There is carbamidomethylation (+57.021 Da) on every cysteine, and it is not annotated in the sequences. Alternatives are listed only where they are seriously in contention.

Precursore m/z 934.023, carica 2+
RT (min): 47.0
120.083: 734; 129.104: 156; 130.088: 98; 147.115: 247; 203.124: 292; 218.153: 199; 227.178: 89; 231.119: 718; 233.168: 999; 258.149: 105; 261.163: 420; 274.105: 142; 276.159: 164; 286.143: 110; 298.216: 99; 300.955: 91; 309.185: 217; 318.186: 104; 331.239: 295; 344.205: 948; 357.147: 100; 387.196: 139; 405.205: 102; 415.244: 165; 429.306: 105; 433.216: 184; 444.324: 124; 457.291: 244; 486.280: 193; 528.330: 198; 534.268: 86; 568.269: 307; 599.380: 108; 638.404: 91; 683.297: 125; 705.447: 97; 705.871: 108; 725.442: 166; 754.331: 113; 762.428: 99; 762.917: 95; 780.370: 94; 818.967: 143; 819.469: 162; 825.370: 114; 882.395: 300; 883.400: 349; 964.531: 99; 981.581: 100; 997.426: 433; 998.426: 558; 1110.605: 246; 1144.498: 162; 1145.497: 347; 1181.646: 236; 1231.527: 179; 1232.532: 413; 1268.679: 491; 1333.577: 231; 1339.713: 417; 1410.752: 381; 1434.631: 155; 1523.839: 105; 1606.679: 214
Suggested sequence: MVLLAASAEQQSGHILAK - 99%
PTMs: none
Share of listed intensity explained: 41%
Backbone bonds with an ion: 13 of 17
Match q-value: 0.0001
Observed mass: 1866.031 Da
Order not shown by the fragments: M1-V2, E9-Q11, G13-H14
Interpreted peaks:
y(1)-H2O 129.104
y(1)-NH3 130.088
y(1) 147.115
a(2) 203.124
y(2) 218.153
b(2) 231.119
int(LLA) 298.216
y(3) 331.239
b(3) 344.205
y(4) 444.324
b(4) 457.291
b(5) 528.330
y(6) 638.404
y(7) 725.442
y(15)(2+) 762.428
y(16)(2+) 818.967
y(16)(2+) iso1 819.469
y(9)-NH3 964.531
y(10) 1110.605
y(11) 1181.646
y(12) 1268.679
y(13) 1339.713
y(14) 1410.752
y(15) 1523.839

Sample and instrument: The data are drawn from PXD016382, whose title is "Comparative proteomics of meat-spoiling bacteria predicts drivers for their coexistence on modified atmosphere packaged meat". Experimental condition: material: bacterial cells; medium: meat simulation medium; time: exponential growth phase. The peptides result from digestion with trypsin. Instrument: Q Exactive HF-X; fragmentation: HCD.